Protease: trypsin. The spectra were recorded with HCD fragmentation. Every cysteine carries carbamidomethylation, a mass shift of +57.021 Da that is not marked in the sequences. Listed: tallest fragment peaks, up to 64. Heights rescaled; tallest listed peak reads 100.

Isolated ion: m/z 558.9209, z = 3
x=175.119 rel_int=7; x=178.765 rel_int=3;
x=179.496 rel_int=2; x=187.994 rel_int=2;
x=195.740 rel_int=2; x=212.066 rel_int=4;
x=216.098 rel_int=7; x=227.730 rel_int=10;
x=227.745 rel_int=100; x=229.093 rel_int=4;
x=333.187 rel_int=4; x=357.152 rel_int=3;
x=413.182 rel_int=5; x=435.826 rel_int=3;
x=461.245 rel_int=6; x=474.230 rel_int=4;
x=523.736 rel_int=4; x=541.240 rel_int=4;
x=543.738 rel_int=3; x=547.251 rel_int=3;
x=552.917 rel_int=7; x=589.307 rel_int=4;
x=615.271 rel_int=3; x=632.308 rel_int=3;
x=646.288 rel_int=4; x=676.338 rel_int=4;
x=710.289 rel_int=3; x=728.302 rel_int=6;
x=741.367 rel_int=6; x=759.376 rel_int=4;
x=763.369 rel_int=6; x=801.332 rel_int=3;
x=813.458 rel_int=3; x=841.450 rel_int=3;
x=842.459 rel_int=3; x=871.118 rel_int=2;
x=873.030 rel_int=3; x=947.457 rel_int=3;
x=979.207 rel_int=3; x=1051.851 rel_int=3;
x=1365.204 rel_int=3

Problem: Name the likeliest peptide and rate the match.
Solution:
1) VTCHTEPSSSQQSAR: high

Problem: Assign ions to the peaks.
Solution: [(175.12, "y1 +R"), (333.19, "y3 +SA"), (461.25, "y4 +Q"), (589.31, "y5 +Q"), (676.34, "y6 +S"), (763.37, "y7 +S"), (947.46, "y9 +PS"), (474.23, "y9++"), (728.30, "b6"), (413.18, "b7++ +P"), (710.29, "b6-H2O"), (552.92, "precursor-H2O+++"), (615.27, "PSSSQQ internal")]

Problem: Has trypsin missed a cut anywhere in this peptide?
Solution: Count: 0.

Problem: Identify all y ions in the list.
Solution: y1, y3, y4, y5, y6, y7 and y9.